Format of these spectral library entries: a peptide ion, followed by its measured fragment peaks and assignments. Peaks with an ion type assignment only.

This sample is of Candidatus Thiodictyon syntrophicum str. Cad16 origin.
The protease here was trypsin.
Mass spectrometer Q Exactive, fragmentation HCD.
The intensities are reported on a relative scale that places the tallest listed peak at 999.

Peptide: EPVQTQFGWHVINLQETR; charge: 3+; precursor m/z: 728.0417
• 120.0809  40 (immonium F)
• 159.0917  119 (immonium W)
• 175.1194  69 (y1)
• 199.1081  61 (a2)
• 209.0921  362 (b2-H2O)
• 209.1398  75 (HV-CO internal)
• 228.1342  341 (VQ internal)
• 230.1135  116 (QT internal)
• 237.1349  67 (HV internal)
• 276.1665  477 (y2)
• 325.1870  280 (PVQ internal)
• 327.2050  65 (VIN internal)
• 381.1664  75 (GWH internal)
• 405.2097  103 (y3)
• 533.2682  274 (y4)
• 537.2662  345 (b5-H2O)
• 555.3069  206 (y9++)
• 646.3524  92 (y5)
• 676.8585  128 (y11++)
• 750.3937  294 (y12++)
• 760.3952  688 (y6)
• 805.9120  131 (y13-NH3++)
• 806.4104  232 (y13-NH3++ isotope)
• 864.9470  420 (y14++)
• 873.4800  999 (y7)
• 920.4628  229 (y15-NH3++)
• 920.9641  312 (y15-NH3++ isotope)
• 972.5498  763 (y8)
• 1109.6080  340 (y9)
Match confidence: 0.99

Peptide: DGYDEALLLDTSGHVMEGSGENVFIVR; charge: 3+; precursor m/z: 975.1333
• 136.0760  999 (immonium Y)
• 175.1193  329 (y1)
• 245.0771  244 (DE internal)
• 274.1879  172 (y2)
• 279.0975  96 (YD internal)
• 316.1143  263 (DEA internal)
• 336.1189  287 (b3)
• 387.2723  140 (y3)
• 451.1466  209 (b4)
• 534.3403  275 (y4)
• 580.1901  73 (b5)
• 633.2166  155 (b6-H2O)
• 651.2280  310 (b6)
• 710.3492  181 (y13-NH3++)
• 747.4528  233 (y6)
• 764.3107  230 (b7)
• 877.3946  168 (b8)
• 909.9464  270 (y17++)
• 933.5200  287 (y8)
• 967.4570  497 (y18++)
• 1020.5482  171 (y9)
• 1024.0037  541 (y19++)
• 1077.5698  553 (y10)
• 1080.5461  490 (y20++)
• 1137.0826  267 (y21++)
• 1172.6100  364 (y22++)
• 1206.6163  475 (y11)
• 1237.1259  89 (y23++)
• 1294.6409  207 (y24++)
• 1337.6569  982 (y12)
• 1436.7189  389 (y13)
• 1630.8051  72 (y15)
Match confidence: 0.99

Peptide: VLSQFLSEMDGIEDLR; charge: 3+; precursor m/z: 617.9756
• 120.0808  51 (immonium F)
• 158.0921  28 (y1-NH3)
• 175.1188  229 (y1)
• 185.1648  184 (a2)
• 189.0874  32 (SE-CO internal)
• 199.0714  36 (SE-H2O internal)
• 201.1234  57 (LS internal)
• 213.1601  59 (b2)
• 216.0977  236 (SQ internal)
• 217.0817  76 (SE internal)
• 229.1184  30 (DL internal)
• 233.1642  30 (FL-CO internal)
• 245.0771  33 (ED internal)
• 247.0743  43 (MD internal)
• 261.1588  49 (FL internal)
• 271.1768  41 (y2-NH3)
• 288.2026  999 (y2)
• 300.1904  43 (b3)
• 363.1660  49 (SQF internal)
• 403.2286  158 (y3)
• 463.1508  34 (SEMD internal)
• 514.2590  52 (y4-H2O)
• 532.2722  637 (y4)
• 575.3212  66 (b5)
• 645.3563  134 (y5)
• 702.3771  663 (y6)
• 799.3909  69 (y7-H2O)
• 817.4061  410 (y7)
• 930.4343  52 (y8-H2O)
• 948.4465  216 (y8)
Match confidence: 0.99

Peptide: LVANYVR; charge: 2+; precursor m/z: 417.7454
• 136.0755  29 (immonium Y)
• 175.1187  164 (y1)
• 185.1646  587 (a2)
• 186.0869  38 (AN internal)
• 213.1594  156 (b2)
• 274.1860  132 (y2)
• 349.1491  60 (ANY internal)
• 420.2250  56 (y3-NH3)
• 551.2931  66 (y4)
• 622.3299  999 (y5)
• 721.3941  50 (y6)
Match confidence: 0.99